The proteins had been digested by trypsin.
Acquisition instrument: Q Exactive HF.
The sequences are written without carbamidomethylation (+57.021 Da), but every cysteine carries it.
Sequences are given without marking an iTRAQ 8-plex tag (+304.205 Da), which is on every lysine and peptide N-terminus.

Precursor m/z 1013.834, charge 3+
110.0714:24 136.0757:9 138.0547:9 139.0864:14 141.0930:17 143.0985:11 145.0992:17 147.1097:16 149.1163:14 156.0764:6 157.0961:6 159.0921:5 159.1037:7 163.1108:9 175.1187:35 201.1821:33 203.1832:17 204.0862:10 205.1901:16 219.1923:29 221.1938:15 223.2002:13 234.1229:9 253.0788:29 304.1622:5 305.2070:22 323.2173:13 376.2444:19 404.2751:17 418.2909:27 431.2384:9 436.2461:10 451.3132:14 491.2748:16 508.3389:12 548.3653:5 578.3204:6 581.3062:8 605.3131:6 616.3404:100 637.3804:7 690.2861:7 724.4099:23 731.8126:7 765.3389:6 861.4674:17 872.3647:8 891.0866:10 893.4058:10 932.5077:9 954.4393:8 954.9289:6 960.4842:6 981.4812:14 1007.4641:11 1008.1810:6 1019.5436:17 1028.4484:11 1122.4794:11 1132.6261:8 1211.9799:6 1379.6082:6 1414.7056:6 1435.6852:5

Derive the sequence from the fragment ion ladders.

Precursor record: m/z 1013.834 | charge 3+ | neutral mass 3038.480 Da.

y series, reading in from the C-terminus, initial value water plus a proton (19.018):
y1 451.3132: +432.2954 = K(+304.21)
y2 508.3389: +57.0257 = G
y3 637.3804: +129.0415 = E
y4 724.4099: +87.0295 = S
y5 861.4674: +137.0575 = H
y6 932.5077: +71.0403 = A
y7 1019.5436: +87.0359 = S
y8 1132.6261: +113.0825 = L/I
Delta (MH+ - last y): 1906.86 = an open gap

For the b series, read from the N-terminus and start from a proton (1.007):
b1 376.2444: +375.2371 = A with the terminal +304.21
b2 491.2748: +115.0304 = D
b3 605.3131: +114.0383 = N
b4 765.3389: +160.0258 = C(+57.02)
b? 893.4058: +128.0669 = a gap that could be Q, or A + G
b? 1007.4641: +114.0583 = N
b? 1122.4794: +115.0153 = D

Across the two ladders, b 1122.4794 to the complement of y 1132.6261: 785.39 = an open gap

That gives ADNC{128.0669}ND{785.39}LSAHSEGK; these steps do not settle the rest. I and L are not distinguished.

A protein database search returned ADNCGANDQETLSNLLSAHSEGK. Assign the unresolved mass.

128.0669: GA, 128.059 by calculation
785.39: QETLSNL, 785.392 by calculation
Its calculated mass is 3038.482 Da, and the precursor gives 3038.480.

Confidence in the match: 0.99
Fragment matches:
* 110.0714 = H immonium
* 376.2444 = b1
* 431.2384 = y5++
* 451.3132 = y1
* 491.2748 = b2
* 508.3389 = y2
* 605.3131 = b3
* 637.3804 = y3
* 724.4099 = y4
* 765.3389 = b4
* 861.4674 = y5
* 893.4058 = b6
* 932.5077 = y6
* 1007.4641 = b7
* 1019.5436 = y7
* 1122.4794 = b8
* 1132.6261 = y8